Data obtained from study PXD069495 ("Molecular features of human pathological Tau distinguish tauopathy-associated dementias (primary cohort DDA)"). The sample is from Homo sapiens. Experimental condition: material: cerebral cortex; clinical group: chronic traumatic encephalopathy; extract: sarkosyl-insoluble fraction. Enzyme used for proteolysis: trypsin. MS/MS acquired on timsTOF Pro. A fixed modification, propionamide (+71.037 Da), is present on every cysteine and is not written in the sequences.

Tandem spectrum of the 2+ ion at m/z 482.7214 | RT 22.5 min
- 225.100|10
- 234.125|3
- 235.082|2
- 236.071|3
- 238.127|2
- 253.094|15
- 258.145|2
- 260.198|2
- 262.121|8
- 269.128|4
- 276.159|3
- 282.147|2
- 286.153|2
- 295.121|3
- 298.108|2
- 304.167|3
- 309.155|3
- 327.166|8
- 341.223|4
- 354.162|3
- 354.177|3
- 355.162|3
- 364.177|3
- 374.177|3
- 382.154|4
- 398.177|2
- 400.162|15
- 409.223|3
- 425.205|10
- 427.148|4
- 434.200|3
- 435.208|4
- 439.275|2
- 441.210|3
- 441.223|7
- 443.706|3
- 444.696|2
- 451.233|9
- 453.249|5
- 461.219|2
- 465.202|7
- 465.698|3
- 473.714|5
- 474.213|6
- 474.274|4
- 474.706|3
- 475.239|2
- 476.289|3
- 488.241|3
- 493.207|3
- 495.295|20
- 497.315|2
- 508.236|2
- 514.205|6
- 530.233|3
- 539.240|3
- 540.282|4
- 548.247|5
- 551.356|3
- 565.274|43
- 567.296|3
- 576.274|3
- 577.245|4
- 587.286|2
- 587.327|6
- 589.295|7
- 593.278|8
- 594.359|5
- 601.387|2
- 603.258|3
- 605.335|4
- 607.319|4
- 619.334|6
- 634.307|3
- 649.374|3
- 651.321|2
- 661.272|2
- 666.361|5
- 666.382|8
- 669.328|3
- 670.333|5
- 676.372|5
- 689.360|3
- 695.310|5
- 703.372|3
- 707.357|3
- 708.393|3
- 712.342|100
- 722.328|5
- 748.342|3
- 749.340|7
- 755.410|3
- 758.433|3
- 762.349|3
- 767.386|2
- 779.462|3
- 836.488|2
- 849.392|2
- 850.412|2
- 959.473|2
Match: DHFNFER
ID confidence: almost certain
Modifications: none
Formula: C43H57N13O13
Calculated monoisotopic mass: 963.4199 Da
Matched intensity: 45%
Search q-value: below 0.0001
From protein: Dipeptidyl peptidase 2 (DPP7, Q9UHL4)
Location: 41-47
Taxon: Homo sapiens
Precursor neutral mass: 963.428 Da
Cleavage: one end was not made by the enzyme
Order not fixed by the main ion series: E6-R7
Peak labels: a2 = 225.100; internal FN-CO = 234.125; b2-H2O = 235.082; b2 = 253.094; internal FN = 262.121; y2-H2O = 286.153; b3-H2O = 382.154; b3 = 400.162; y6^2 = 425.205; y3-NH3 = 434.200; y3 = 451.233; prec-H2O^2 = 473.714; b4 = 514.205; y4-NH3 = 548.247; y4 = 565.274; b5 = 661.272; y5-NH3 = 695.310; y5 = 712.342